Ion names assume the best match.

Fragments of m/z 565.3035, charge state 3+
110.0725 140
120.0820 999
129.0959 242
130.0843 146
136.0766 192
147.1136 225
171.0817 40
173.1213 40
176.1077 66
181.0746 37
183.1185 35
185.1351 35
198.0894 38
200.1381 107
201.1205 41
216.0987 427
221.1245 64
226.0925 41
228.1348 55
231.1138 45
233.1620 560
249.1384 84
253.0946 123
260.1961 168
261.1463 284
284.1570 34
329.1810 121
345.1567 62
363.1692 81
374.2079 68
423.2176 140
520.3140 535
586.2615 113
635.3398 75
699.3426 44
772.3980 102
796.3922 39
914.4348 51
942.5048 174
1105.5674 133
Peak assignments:
| m/z | ion |
|---|---|
| 147.1136 | y1 |
| 260.1961 | y2 |
| 520.3140 | y4 |
| 635.3398 | y5 |
| 772.3980 | y6 |
| 942.5048 | y8 |
| 1105.5674 | y9 |
| 130.0843 | y1-NH3 |
| 233.1620 | a2 |
| 198.0894 | int. TN-H2O |
| 200.1381 | int. NL-CO |
| 216.0987 | int. TN |
| 228.1348 | int. NL |
| 253.0946 | int. HD |
| 329.1810 | int. TNL |
| 345.1567 | int. FTN-H2O |
| 363.1692 | int. FTN |
| 374.2079 | int. PYL |
| 110.0725 | imm H |
| 120.0820 | imm F |
| 136.0766 | imm Y |
Candidate peptides:
1. IFTNLYGLHDPYLK | confident, 99%
Mass error: +0.7 ppm | Matched intensity: 75% | Bond coverage: 7 of 13 | Order taken from the database: I1-L5, G7-L8, P11-Y12

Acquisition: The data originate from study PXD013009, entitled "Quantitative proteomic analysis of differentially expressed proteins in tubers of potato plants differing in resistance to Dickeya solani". The biological material was derived from Solanum tuberosum. Lyophilized tuber tissue solubilized in ammonium bicarbonate/SDS, acetone precipitated, Lys-C and trypsin digested; nanoACQUITY BEH C18 nano-LC (5-35% acetonitrile, 180 min) coupled to Q Exactive, data-dependent MS/MS. The proteins underwent trypsin digestion. The peptides were measured on Q Exactive.